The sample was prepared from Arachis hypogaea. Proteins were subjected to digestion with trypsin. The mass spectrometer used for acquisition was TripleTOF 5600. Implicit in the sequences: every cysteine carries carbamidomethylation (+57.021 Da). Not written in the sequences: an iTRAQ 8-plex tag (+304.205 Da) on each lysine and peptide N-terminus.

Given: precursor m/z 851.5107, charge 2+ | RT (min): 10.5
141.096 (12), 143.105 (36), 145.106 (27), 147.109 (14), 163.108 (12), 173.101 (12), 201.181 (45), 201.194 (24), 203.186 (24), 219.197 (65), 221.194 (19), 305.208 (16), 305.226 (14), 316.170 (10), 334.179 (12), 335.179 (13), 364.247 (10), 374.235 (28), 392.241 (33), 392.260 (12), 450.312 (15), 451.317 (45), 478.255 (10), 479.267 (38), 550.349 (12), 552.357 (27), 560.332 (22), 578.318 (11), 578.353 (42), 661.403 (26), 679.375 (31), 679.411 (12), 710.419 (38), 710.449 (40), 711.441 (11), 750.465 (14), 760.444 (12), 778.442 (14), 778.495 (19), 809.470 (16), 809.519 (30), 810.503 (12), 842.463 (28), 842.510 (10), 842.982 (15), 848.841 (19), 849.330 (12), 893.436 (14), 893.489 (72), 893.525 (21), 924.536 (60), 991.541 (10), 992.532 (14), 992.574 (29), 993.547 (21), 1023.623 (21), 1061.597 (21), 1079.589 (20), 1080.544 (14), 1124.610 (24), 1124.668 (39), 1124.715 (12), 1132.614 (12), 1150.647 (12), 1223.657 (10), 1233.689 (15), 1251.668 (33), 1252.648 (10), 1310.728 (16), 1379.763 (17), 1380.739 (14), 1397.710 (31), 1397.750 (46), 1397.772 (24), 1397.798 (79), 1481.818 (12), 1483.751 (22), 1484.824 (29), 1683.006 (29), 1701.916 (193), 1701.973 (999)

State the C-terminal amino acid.
K, that is, lysine.

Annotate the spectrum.
a1 at 364.25, b1 at 392.24, y1 at 451.32, a3 at 550.35, y2 at 552.36, b3-H2O at 560.33, b3 at 578.35, b5-H2O at 760.44, y5 at 809.52, p-NH3²⁺ at 842.98, b6 at 893.49, y6 at 924.54, b7 at 992.57, b8-H2O at 1061.60, b8 at 1079.59, y8 at 1124.67, b9-H2O at 1132.61, b9 at 1150.65, b10 at 1251.67, y10 at 1310.73

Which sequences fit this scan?
- SSVTVDVSATK (99%)